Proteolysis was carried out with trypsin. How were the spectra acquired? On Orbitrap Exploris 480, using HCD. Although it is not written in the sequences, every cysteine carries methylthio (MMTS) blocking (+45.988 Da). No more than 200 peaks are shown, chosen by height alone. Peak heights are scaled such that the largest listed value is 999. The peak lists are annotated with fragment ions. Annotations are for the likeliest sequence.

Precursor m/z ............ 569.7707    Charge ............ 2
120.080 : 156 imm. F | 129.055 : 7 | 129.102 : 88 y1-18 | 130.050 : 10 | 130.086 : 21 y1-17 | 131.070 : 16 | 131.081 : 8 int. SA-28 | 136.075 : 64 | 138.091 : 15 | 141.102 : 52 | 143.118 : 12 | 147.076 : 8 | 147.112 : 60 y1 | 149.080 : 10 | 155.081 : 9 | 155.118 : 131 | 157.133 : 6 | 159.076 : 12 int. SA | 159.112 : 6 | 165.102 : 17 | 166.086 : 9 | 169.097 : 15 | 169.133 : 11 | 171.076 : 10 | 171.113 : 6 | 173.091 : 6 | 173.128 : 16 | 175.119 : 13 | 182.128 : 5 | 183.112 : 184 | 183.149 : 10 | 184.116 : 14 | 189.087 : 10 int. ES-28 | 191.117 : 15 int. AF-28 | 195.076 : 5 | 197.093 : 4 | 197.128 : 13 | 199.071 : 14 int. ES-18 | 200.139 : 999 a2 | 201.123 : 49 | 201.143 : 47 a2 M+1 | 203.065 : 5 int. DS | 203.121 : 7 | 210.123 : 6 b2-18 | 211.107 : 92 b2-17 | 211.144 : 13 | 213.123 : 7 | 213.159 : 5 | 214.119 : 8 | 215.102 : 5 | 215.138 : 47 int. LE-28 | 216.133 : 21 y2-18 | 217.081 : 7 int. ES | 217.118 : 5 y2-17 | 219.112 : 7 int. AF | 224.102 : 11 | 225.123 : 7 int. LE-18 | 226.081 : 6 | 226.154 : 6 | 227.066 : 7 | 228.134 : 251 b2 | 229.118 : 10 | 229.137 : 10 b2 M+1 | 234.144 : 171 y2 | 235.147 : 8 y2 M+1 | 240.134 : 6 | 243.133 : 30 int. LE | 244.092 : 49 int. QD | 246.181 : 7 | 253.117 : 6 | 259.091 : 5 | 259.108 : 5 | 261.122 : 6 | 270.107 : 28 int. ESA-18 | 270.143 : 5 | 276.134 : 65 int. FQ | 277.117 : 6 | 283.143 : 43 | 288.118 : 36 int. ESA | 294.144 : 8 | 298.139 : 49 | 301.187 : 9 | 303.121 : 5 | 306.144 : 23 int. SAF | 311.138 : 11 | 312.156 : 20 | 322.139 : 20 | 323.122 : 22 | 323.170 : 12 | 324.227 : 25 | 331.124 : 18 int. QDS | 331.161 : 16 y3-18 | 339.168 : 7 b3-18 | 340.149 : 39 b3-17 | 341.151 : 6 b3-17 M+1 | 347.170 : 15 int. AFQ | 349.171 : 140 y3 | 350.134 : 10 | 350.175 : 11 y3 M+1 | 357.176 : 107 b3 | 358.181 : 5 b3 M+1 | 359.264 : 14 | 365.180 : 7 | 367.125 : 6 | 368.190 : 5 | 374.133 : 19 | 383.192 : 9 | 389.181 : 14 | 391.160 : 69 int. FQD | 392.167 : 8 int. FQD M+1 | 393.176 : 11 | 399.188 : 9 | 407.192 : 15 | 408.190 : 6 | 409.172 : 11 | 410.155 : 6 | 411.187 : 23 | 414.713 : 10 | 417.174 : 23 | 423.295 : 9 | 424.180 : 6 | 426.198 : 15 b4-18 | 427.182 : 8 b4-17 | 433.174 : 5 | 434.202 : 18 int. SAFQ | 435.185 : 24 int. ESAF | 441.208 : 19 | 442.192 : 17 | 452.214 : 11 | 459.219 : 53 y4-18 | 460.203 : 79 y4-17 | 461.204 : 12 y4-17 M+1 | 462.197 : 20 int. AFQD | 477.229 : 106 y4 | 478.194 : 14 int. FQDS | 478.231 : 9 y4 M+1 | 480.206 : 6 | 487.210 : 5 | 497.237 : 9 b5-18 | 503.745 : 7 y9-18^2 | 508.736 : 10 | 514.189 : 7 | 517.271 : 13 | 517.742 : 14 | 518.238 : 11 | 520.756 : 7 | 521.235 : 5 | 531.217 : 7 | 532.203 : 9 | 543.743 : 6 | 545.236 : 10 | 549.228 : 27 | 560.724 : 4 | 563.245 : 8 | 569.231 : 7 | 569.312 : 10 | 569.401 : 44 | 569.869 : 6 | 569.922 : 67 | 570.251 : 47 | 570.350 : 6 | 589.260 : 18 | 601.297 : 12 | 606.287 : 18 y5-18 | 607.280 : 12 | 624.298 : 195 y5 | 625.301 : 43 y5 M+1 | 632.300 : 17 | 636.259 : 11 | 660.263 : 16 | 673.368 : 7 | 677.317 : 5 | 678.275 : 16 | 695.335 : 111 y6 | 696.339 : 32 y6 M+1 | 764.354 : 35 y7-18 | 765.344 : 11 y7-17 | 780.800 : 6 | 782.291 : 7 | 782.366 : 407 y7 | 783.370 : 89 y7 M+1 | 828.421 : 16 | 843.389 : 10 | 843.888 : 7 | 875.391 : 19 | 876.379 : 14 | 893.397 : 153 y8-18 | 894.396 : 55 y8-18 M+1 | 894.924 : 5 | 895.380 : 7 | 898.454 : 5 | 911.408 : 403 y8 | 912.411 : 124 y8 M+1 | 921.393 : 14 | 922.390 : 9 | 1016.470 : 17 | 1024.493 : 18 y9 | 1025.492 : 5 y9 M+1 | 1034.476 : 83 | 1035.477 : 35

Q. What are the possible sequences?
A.
#1 NLESAFQDSK 99%

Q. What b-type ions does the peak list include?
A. b2 and b3.

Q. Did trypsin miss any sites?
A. Zero.

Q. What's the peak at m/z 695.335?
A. The peak at m/z 695.335 belongs to y6, i.e. the last 6 residues (AFQDSK), charge 1+.